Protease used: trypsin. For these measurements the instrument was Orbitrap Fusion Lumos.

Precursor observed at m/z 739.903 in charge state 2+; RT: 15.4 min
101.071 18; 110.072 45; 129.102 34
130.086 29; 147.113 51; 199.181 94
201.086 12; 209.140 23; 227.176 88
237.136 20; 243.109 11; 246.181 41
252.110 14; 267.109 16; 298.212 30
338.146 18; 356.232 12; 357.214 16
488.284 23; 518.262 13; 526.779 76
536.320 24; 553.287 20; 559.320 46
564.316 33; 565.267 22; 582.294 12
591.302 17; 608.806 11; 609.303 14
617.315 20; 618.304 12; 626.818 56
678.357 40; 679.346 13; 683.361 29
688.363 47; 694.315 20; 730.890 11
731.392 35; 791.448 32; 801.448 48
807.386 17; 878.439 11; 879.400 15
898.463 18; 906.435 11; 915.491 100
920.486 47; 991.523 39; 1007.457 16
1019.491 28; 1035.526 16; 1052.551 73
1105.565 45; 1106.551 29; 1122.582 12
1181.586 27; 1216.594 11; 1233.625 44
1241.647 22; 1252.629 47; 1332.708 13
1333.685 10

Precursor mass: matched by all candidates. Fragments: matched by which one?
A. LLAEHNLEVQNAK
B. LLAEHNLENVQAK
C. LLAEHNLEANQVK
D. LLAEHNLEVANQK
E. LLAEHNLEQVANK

LLAEHNLEANQVK, candidate C.

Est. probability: 99%
Fragment assignments: 147.113 y1 | 246.181 y2 | 488.284 y4 | 559.320 y5 | 688.363 y6 | 801.448 y7 | 915.491 y8 | 1052.551 y9 | 526.779 y9^2 | 1181.586 y10 | 591.302 y10^2 | 1252.629 y11 | 626.818 y11^2 | 683.361 y12^2 | 227.176 b2 | 298.212 b3 | 564.316 b5 | 678.357 b6 | 791.448 b7 | 920.486 b8 | 991.523 b9 | 1105.565 b10 | 553.287 b10^2 | 1233.625 b11 | 617.315 b11^2 | 129.102 y1-18 | 130.086 y1-17 | 356.232 y3-18 | 357.214 y3-17 | 898.463 y8-17 | 1035.526 y9-17 | 518.262 y9-17^2 | 582.294 y10-18^2 | 618.304 y11-17^2 | 1216.594 b11-17 | 608.806 b11-17^2 | 199.181 a2 | 536.320 a5 | 731.392 prec-17^2 | 201.086 internal AE | 243.109 internal NQ | 252.110 internal HN | 267.109 internal EH | 338.146 internal AEH | 101.071 immonium Q | 110.072 immonium H | 609.303 b11-17^2 isotope